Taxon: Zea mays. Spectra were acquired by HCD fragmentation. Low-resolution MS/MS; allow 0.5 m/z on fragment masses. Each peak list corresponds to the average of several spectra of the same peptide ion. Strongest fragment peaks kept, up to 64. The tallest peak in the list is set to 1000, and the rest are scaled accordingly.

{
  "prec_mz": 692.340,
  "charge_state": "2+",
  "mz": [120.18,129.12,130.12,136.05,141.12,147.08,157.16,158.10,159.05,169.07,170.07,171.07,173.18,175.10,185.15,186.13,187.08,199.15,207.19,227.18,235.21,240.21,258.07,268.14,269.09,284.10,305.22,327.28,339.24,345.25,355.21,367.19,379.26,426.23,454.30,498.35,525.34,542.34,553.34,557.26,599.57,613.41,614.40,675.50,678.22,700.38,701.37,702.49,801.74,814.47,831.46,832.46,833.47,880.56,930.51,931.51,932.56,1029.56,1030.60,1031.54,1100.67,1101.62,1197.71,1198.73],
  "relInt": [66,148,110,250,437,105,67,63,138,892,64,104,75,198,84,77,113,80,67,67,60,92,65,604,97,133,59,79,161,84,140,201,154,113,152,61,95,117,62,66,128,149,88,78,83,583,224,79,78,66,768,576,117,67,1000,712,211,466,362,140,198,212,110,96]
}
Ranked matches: {"GEPAVVMSAYGFR": "99%"}
Cleavages seen: 10 of 12 | Stretches of unproven order: G1-E2, G11-F12
Peak identities: {"imm. F": 120.18, "imm. Y": 136.05, "y1-H2O": 157.16, "a2": 159.05, "b2-H2O": 169.07, "y1": 175.10, "b2": 187.08, "b3": 284.10, "y2-NH3": 305.22, "a4": 327.28, "b4": 355.21, "y3": 379.26, "a5": 426.23, "b5": 454.30, "a6 or y4-NH3": 525.34, "y4": 542.34, "b6": 553.34, "y11++": 599.57, "y5": 613.41, "y6": 700.38, "y6 isotope": 701.37, "y7": 831.46, "y8": 930.51, "y8 isotope": 931.51, "y9": 1029.56, "y9 isotope": 1030.60, "y10": 1100.67, "y11": 1197.71, "y11 isotope": 1198.73}